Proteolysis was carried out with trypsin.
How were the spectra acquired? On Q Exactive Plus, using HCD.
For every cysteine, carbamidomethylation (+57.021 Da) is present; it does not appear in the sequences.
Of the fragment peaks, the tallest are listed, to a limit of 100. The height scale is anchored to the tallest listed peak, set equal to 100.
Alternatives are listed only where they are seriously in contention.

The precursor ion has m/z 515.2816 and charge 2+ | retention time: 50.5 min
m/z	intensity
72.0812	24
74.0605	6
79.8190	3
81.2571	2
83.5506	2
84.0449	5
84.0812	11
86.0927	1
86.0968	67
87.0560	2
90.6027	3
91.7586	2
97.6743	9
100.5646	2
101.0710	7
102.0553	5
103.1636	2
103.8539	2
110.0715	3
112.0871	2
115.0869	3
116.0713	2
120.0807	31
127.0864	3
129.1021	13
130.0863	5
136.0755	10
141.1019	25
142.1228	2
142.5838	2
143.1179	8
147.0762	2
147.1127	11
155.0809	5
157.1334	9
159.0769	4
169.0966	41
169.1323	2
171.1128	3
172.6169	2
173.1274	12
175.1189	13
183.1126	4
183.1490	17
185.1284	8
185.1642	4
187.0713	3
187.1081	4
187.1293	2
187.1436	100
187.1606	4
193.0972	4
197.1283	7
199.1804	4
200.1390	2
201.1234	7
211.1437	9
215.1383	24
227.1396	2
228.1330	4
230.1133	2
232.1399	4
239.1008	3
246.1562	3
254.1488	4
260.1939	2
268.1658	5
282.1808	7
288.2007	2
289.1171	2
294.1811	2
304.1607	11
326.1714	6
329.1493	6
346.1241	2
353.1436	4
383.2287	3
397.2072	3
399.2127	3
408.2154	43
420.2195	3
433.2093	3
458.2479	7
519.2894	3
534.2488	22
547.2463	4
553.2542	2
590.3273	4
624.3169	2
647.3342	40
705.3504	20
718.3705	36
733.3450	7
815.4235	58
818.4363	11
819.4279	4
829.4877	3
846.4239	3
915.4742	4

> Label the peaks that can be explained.
175.1189 -> y1 +R | 304.1607 -> y2 +E | 534.2488 -> y4 +TE | 647.3342 -> y5 +L | 718.3705 -> y6 +A | 815.4235 -> y7 +P | 408.2154 -> y7++ | 215.1383 -> b2 +TL | 383.2287 -> b4 +PA | 399.2127 -> y7-H2O++ | 197.1283 -> b2-H2O | 294.1811 -> b3-H2O | 74.0605 -> a1 | 187.1436 -> a2 | 141.1019 -> internal-PA-CO | 157.1334 -> internal-AL-CO | 169.0966 -> internal-PA | 183.1490 -> internal-LP-CO | 185.1284 -> internal-AL | 211.1437 -> internal-LP | 282.1808 -> internal-LPA | 84.0449 -> imm. E-H2O | 86.0968 -> imm. L/I | 102.0553 -> imm. E | 112.0871 -> imm. R-NH3

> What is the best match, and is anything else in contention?
* TLPALTEER (prob. 99%)

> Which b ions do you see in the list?
b2 and b4.

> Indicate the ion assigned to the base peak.
m/z 187.1436 represents a2, namely the first 2 residues (TL), charge 1+, minus CO.

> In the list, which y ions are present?
y1, y2, y4, y5, y6 and y7.

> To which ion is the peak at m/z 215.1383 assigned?
The identity of the m/z 215.1383 peak is b2: the first 2 residues (TL), charge 1+.